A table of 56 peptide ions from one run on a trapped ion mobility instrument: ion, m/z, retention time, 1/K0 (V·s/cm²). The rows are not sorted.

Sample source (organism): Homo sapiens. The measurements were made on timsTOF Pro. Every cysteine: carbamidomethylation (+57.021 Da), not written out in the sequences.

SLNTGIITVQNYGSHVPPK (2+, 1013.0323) RT 53.8 min; 1/K0 = 1.282
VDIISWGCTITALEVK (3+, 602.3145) RT 94.9 min; 1/K0 = 0.880
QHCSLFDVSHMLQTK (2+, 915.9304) RT 59.9 min; 1/K0 = 1.192
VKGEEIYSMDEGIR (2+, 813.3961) RT 44.2 min; 1/K0 = 1.044
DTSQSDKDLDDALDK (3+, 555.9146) RT 36.1 min; 1/K0 = 0.792
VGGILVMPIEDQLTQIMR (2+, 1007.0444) RT 102.9 min; 1/K0 = 1.188
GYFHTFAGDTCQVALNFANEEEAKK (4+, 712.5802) RT 66.9 min; 1/K0 = 0.964
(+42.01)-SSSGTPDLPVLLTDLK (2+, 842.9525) RT 100.1 min; 1/K0 = 1.085
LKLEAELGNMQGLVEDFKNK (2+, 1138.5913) RT 77.0 min; 1/K0 = 1.309
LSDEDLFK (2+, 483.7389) RT 48.7 min; 1/K0 = 0.822
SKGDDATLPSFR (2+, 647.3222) RT 36.9 min; 1/K0 = 0.944
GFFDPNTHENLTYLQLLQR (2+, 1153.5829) RT 84.5 min; 1/K0 = 1.263
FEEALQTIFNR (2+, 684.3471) RT 70.6 min; 1/K0 = 0.984
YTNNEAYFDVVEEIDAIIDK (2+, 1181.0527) RT 108.5 min; 1/K0 = 1.308
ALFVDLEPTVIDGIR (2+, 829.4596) RT 92.4 min; 1/K0 = 1.087
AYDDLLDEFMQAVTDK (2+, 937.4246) RT 107.7 min; 1/K0 = 1.137
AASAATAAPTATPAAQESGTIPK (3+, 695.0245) RT 40.6 min; 1/K0 = 1.008
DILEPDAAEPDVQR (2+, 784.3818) RT 52.1 min; 1/K0 = 1.032
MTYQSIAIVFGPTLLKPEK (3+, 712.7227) RT 86.6 min; 1/K0 = 1.006
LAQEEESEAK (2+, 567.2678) RT 15.3 min; 1/K0 = 0.877
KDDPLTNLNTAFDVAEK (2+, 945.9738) RT 67.2 min; 1/K0 = 1.163
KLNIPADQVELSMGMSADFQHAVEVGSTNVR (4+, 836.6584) RT 82.1 min; 1/K0 = 1.067
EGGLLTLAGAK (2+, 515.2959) RT 53.0 min; 1/K0 = 0.865
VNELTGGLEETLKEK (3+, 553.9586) RT 51.7 min; 1/K0 = 0.844
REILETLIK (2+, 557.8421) RT 50.3 min; 1/K0 = 0.897
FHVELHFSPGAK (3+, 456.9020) RT 46.0 min; 1/K0 = 0.812
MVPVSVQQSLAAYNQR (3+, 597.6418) RT 59.2 min; 1/K0 = 0.891
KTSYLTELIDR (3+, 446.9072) RT 53.8 min; 1/K0 = 0.767
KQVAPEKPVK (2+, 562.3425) RT 0.8 min; 1/K0 = 0.859
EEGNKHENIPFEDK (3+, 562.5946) RT 26.7 min; 1/K0 = 0.798
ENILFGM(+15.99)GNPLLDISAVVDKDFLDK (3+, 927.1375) RT 109.3 min; 1/K0 = 1.019
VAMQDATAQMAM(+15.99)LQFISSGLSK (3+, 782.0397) RT 85.1 min; 1/K0 = 0.939
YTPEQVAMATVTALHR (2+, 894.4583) RT 73.1 min; 1/K0 = 1.211
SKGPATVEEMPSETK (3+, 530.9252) RT 28.1 min; 1/K0 = 0.819
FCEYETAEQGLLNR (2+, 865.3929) RT 55.7 min; 1/K0 = 1.095
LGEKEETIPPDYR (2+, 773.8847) RT 35.9 min; 1/K0 = 1.028
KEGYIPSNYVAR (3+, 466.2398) RT 29.9 min; 1/K0 = 0.784
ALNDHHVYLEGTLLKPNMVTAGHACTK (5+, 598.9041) RT 50.7 min; 1/K0 = 0.920
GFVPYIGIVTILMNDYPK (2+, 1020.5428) RT 110.6 min; 1/K0 = 1.196
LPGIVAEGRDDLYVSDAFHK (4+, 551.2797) RT 63.0 min; 1/K0 = 0.840
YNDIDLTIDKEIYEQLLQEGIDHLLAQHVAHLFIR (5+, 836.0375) RT 106.2 min; 1/K0 = 1.024
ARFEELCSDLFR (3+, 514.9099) RT 61.6 min; 1/K0 = 0.787
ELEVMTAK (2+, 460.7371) RT 33.9 min; 1/K0 = 0.813
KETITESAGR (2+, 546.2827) RT 8.4 min; 1/K0 = 0.832
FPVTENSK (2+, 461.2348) RT 23.7 min; 1/K0 = 0.800
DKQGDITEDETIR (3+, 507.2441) RT 30.6 min; 1/K0 = 0.802
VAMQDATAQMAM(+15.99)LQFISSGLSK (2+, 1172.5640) RT 85.1 min; 1/K0 = 1.297
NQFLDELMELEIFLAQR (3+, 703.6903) RT 113.6 min; 1/K0 = 0.948
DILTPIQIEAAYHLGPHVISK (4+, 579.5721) RT 80.2 min; 1/K0 = 0.859
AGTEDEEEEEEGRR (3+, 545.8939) RT 15.7 min; 1/K0 = 0.812
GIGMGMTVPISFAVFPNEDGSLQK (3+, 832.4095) RT 100.3 min; 1/K0 = 0.918
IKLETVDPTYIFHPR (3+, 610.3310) RT 67.0 min; 1/K0 = 0.906
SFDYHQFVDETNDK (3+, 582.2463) RT 53.5 min; 1/K0 = 0.809
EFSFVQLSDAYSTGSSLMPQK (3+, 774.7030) RT 87.6 min; 1/K0 = 1.029
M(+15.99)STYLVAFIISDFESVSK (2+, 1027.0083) RT 108.4 min; 1/K0 = 1.198
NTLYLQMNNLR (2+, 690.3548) RT 57.3 min; 1/K0 = 0.992